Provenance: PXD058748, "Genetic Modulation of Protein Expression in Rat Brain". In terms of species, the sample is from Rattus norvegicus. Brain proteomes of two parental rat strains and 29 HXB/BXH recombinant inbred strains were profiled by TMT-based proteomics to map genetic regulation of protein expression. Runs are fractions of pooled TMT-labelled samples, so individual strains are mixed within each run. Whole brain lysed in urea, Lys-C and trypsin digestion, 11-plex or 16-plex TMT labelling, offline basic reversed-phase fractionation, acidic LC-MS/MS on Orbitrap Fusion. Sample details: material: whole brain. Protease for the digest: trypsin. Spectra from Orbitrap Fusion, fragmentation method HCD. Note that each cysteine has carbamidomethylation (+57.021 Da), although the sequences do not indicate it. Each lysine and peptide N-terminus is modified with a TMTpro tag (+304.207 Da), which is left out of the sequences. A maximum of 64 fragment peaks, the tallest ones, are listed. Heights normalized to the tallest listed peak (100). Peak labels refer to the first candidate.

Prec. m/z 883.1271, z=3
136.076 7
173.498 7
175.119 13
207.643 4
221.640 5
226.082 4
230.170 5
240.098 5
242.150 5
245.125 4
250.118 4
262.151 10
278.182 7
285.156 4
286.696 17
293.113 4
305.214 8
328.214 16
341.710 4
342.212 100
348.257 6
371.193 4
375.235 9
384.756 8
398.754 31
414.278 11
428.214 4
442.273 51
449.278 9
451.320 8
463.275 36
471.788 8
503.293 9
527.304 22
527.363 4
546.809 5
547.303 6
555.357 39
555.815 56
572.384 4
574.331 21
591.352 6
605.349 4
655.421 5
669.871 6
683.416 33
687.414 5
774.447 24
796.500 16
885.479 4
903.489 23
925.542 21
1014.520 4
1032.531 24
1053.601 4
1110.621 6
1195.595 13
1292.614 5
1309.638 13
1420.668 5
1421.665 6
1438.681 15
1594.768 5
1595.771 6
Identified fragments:
ion	m/z
y1 +R	175.119
y2 +S	262.151
y3 +L	375.235
y4 +Q	503.293
y5 +A	574.331
y6 +I	687.414
y7 +S	774.447
y8 +E	903.489
y9 +E	1032.531
y10 +Y	1195.595
y11 +N	1309.638
y12 +E	1438.681
y14 +GV	1594.768
b1 +H	442.273
b1^2	221.640
b2 +L	555.357
b2^2	278.182
b3 +Q	683.416
b3^2	342.212
b4 +L	796.500
b4^2	398.754
b5 +E	925.542
b5^2	463.275
b6 +Q	1053.601
b6^2	527.304
b7 +G	1110.621
b7^2	555.815
b8^2 +V	605.349
b9^2 +E	669.871
y2-NH3	245.125
y8-H2O	885.479
y9-H2O	1014.520
y11-NH3	1292.614
y12-H2O	1420.668
y12-NH3	1421.665
b7-H2O^2	546.809
b7-NH3^2	547.303
a1	414.278
a2	527.363
a3	655.421
internal LQ	242.150
internal QGV	285.156
internal YE	293.113
internal QLE	371.193
internal LEQG	428.214
imm. Y	136.076
intact tag	305.214
y14 isotope	1595.771
Peptide call: HLQLEQGVENYEESIAQLSR 0.99
Elemental formula: C108[13C]7H184N30[15N]2O39; Mass error: +0.8 ppm; Explained intensity: 86%; Neutral mass: 2646.359 Da; Residues the ladder does not order: none